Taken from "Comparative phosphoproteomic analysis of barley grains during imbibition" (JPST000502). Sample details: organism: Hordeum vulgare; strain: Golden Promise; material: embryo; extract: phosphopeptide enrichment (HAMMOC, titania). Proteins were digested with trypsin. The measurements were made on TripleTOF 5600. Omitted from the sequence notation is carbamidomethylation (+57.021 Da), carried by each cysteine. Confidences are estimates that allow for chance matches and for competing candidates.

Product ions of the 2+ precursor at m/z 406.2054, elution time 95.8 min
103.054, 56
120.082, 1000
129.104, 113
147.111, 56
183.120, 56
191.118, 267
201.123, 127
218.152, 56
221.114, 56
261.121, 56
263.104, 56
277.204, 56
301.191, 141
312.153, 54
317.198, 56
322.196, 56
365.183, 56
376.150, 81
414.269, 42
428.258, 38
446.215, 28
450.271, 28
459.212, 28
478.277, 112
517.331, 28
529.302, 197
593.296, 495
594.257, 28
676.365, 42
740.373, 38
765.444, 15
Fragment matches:
imm(F)	120.082
y1-H2O	129.104
y1	147.111
a2	191.118
y2-NH3	201.123
y2	218.152
internal-FD	263.104
y3	365.183
y4-CH4SO	414.269
y4	478.277
y5	593.296
b5	594.257
y6-CH4SO	676.365
y6	740.373
Rank 1: AFDLM(+15.99)AK (confident)
Modifications: oxidation on M5
Chemical formula: C36H58N8O11S
Theoretical neutral mass: 810.3946 Da
Error: +2.1 ppm
Neutral mass: 810.396 Da
Residues whose order the peaks leave open: none